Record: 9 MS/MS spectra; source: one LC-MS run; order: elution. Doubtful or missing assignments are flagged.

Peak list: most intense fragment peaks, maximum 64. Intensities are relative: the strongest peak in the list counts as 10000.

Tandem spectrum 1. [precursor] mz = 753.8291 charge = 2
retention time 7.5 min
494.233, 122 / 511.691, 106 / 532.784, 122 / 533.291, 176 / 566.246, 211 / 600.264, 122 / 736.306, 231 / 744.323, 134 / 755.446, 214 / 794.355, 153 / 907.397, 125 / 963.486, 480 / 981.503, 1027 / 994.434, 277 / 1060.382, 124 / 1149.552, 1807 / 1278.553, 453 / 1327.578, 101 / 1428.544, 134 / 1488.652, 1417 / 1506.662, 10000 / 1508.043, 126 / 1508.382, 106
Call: EVFHSGHSRNSSY - 0.90
Mods: none; From protein: Early estrogen-induced gene 1 protein (EEIG1, Q5T9C2); Residues whose order the peaks leave open: E1-V2, G6-H7, S8-Y13
Fragment annotation:
566.25,y10^2+
794.36,b7
907.40,y8
994.43,y9
1278.55,y11
1506.66,p

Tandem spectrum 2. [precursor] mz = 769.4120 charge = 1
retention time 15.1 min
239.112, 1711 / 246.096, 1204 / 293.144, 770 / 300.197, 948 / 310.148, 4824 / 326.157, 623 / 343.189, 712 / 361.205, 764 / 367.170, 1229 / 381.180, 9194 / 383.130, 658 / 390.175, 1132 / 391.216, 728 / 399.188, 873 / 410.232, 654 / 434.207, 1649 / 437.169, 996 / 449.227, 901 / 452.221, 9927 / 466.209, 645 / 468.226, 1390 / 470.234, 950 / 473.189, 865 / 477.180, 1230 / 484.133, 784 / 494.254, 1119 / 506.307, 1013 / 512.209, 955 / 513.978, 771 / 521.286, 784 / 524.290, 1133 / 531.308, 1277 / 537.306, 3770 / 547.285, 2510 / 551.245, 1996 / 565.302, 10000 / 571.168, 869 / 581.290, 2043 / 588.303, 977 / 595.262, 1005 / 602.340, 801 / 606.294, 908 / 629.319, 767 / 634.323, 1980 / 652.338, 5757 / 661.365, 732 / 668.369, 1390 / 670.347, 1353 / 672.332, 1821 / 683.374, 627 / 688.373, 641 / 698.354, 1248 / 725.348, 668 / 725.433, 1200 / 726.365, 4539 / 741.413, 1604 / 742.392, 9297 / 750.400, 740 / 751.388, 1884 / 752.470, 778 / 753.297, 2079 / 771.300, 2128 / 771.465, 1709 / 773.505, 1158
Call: THAAALSV - 0.98
Mods: none; From protein: Splicing factor, proline- and glutamine-rich (SFPQ, P23246); Residues whose order the peaks leave open: none
Fragment annotation:
239.11,b2
310.15,b3
343.19,internal-AALS
381.18,b4
434.21,b5-18
452.22,b5
531.31,y6
537.31,a6
547.29,b6-18
565.30,b6
634.32,b7-18
652.34,b7
668.37,y7

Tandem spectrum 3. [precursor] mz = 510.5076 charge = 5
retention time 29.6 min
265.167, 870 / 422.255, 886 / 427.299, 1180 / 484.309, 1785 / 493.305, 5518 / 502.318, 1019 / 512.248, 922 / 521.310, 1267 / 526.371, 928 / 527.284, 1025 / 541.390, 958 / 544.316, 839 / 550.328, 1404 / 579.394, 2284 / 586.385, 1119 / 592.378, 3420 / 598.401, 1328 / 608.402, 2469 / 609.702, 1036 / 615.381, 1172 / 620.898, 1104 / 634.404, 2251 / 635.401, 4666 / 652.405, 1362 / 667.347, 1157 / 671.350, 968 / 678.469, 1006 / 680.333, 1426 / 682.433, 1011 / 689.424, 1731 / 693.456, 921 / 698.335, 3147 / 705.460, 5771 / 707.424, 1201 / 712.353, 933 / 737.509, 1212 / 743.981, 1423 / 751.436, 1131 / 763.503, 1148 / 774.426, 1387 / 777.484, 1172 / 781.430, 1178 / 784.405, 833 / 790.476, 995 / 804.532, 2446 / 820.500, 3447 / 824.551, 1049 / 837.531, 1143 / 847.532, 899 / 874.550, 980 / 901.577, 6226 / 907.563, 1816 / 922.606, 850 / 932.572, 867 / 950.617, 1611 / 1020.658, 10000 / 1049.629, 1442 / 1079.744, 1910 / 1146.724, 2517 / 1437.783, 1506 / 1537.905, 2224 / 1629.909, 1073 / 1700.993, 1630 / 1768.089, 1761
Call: SGYYKVLGKGKLPKQPVIVKAKF - 0.90
Mods: none; From protein: Large ribosomal subunit protein uL15 (RPL27A, P46776); Residues whose order the peaks leave open: S1-Y4, K5-V6, L7-G10, K11-Q15, K20-F23
Fragment annotation:
427.30,internal-KGKL
493.31,y4
512.25,internal-GYYK
527.28,b10^2+
550.33,internal-PKQPV
592.38,y5
608.40,internal-PVIVKA
680.33,b6-18
693.46,y19^3+
698.34,b6
705.46,y6
751.44,b14-18^2+
804.53,y7
901.58,y8
1629.91,b15-18

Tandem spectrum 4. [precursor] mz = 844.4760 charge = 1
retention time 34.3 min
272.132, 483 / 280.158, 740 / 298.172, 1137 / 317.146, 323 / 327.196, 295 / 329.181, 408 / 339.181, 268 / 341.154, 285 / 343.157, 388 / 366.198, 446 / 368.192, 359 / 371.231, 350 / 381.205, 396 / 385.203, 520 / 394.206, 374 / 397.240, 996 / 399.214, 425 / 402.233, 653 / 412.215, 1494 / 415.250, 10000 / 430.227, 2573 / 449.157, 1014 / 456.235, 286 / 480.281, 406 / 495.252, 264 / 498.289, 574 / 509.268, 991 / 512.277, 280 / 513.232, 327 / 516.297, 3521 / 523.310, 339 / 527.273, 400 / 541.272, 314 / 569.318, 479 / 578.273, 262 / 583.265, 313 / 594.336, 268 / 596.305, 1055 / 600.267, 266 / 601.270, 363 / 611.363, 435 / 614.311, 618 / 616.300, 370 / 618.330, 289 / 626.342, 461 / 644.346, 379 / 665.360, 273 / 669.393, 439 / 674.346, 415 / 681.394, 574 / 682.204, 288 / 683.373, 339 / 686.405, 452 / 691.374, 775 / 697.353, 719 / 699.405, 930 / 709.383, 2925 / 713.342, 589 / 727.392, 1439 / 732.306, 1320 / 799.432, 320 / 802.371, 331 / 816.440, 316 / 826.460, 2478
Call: SAGLTPSLV - 0.95
Mods: none; From protein: Ankyrin-1 (ANK1, P16157); Residues whose order the peaks leave open: S1-A2, G3-L4
Fragment annotation:
298.17,internal-PSL
329.18,b4
397.24,y4-18
402.23,a5
412.22,b5-18
415.25,y4
430.23,b5
498.29,y5-18
509.27,b6-18
516.30,y5
527.27,b6
596.31,b7-18
611.36,y6-18
614.31,b7
686.41,y7
699.41,a8
709.38,b8-18
727.39,b8
826.46,p-18

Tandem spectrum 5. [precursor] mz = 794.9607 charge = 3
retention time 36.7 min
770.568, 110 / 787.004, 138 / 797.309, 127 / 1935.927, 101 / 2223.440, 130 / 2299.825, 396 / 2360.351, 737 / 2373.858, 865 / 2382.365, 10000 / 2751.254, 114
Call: none found

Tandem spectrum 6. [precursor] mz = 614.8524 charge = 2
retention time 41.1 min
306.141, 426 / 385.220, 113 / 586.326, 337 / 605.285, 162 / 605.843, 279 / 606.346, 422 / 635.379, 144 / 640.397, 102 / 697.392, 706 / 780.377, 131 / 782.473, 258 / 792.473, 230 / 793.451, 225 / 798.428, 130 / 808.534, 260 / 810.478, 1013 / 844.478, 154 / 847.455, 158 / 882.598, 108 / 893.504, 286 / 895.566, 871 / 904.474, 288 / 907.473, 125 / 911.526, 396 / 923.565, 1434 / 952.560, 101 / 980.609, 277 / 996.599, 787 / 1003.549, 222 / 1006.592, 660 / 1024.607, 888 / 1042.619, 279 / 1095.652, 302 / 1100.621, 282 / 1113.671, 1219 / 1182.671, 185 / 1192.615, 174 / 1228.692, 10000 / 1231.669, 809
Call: DIRPSKLLTW - 0.99
Mods: none; From protein: [F-actin]-monooxygenase MICAL2 (MICAL2, O94851); Residues whose order the peaks leave open: I2-R3, P4-K6
Fragment annotation:
306.14,y2
385.22,b3
605.84,p-18^2+
606.35,p-17^2+
640.40,internal-PSKLLT
697.39,b6
782.47,a7
792.47,b7-18
793.45,b7-17
810.48,b7
844.48,y7
895.57,a8
923.57,b8
1006.59,b9-18
1024.61,b9
1095.65,y9-18
1113.67,y9
1228.69,p

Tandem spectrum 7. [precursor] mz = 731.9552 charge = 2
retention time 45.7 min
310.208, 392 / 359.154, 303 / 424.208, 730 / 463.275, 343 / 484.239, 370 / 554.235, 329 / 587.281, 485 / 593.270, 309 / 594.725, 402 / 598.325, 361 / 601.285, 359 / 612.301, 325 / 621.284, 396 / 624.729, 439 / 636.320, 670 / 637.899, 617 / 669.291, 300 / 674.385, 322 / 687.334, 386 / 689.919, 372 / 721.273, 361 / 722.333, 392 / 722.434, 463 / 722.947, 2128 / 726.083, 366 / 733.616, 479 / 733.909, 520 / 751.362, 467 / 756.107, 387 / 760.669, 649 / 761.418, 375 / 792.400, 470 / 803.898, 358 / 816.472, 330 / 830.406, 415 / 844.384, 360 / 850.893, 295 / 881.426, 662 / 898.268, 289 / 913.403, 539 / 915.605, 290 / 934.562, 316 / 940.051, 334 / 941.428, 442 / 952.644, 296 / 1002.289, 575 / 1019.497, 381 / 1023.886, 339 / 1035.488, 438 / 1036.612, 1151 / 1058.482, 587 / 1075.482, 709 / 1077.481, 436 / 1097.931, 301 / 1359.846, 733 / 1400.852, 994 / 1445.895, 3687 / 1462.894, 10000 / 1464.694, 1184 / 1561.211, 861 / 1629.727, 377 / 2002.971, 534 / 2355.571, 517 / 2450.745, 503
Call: unassigned

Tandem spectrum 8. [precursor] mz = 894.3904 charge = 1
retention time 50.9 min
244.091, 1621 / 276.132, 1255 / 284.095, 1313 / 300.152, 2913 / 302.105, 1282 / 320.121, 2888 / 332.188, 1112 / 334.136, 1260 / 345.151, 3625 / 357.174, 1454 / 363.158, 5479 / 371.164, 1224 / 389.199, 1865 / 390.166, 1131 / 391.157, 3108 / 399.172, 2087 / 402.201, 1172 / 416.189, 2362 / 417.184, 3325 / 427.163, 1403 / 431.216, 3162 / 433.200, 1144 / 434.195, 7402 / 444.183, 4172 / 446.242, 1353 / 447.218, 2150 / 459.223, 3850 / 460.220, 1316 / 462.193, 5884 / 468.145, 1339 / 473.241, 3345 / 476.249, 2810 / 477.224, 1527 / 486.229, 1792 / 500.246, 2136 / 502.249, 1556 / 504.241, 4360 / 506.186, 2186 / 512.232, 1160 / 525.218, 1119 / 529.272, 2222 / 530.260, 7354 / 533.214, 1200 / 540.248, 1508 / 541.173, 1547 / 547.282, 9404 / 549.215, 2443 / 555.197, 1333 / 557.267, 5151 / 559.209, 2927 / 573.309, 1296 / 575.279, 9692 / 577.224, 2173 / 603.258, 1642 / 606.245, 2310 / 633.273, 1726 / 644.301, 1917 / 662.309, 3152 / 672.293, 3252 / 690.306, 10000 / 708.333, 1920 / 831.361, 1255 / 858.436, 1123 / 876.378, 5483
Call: GEGFALDW - 0.99
Mods: none; From protein: Glutamate-rich WD repeat-containing protein 1 (GRWD1, Q9BQ67); Residues whose order the peaks leave open: G1-E2
Fragment annotation:
244.09,b3
276.13,internal-GFA
300.15,internal-ALD
320.12,y2
334.14,internal-EGF
363.16,a4
391.16,b4
433.20,y3
434.20,a5
444.18,b5-18
447.22,internal-FALD
462.19,b5
486.23,y4-18
504.24,y4
547.28,a6
557.27,b6-18
575.28,b6
662.31,a7
672.29,b7-18
690.31,b7
708.33,y6
876.38,p-18

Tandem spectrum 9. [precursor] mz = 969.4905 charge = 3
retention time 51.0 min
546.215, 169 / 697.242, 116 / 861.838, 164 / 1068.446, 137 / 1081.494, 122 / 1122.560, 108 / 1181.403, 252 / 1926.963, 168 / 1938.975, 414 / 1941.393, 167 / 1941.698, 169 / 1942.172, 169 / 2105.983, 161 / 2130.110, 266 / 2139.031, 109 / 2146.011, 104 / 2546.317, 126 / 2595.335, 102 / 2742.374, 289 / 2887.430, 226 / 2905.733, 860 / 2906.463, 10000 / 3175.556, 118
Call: unknown

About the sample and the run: Sample origin: Homo sapiens. Conditions of this sample: material: pleural effusion cells; clinical group: epithelioid malignant pleural mesothelioma; extract: HLA class I peptides (W6/32 immunoprecipitation). No protease was used to prepare these peptides. Recorded on Bruker Daltonics timsTOF series.